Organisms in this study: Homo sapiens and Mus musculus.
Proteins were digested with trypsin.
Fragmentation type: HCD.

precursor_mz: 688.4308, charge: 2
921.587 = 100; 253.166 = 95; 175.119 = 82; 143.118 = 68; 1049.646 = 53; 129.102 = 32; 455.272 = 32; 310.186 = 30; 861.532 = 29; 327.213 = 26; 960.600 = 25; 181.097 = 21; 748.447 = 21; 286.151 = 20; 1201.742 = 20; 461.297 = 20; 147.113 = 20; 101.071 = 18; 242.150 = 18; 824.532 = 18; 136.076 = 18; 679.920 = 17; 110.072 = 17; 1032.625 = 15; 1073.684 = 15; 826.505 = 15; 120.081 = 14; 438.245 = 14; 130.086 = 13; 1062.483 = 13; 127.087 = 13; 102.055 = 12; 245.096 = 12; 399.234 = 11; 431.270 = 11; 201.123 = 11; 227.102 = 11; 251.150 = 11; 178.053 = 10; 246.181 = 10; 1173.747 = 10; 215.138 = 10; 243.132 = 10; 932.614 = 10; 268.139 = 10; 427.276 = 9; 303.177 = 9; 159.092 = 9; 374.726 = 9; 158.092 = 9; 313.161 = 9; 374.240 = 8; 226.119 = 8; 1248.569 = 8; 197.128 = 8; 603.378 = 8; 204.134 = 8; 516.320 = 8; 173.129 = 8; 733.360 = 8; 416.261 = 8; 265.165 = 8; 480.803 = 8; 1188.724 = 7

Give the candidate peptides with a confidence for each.
(+57.02)-LRQPPVIVLQR
Certainty: 85%

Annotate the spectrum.
Imm-Q = 101.071 | a1+ = 143.118 | y1-NH3+ = 158.092 | y1+ = 175.119 | int PV = 197.128 | int QP = 226.119 | int LQ = 242.150 | y2-NH3+ = 286.151 | y2+ = 303.177 | b2-NH3+ = 310.186 | b2+ = 327.213 | b6++ = 374.726 | y3-NH3+ = 399.234 | y3+ = 416.261 | a3+ = 427.276 | b7++ = 431.270 | b3-NH3+ = 438.245 | b3+ = 455.272 | y8++ = 461.297 | b8++ = 480.803 | y10++ = 603.378 | p-NH3++ = 679.920 | b6+ = 748.447 | y7+ = 824.532 | b7+ = 861.532 | y8+ = 921.587 | b8+ = 960.600 | y9-NH3+ = 1032.625 | y9+ = 1049.646 | b9+ = 1073.684 | a10+ = 1173.747 | y10-NH3+ = 1188.724 | b10+ = 1201.742

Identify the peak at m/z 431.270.
The annotation at m/z 431.270 is b7++, which stands for the first 7 residues (LRQPPVI), charge 2+.

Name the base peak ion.
At m/z 921.587 the ion is y8+, which denotes the last 8 residues (PPVIVLQR), charge 1+.

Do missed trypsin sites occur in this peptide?
The peptide has 1, after R2.

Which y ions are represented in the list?
y1, y2, y3, y7, y8, y9 and y10.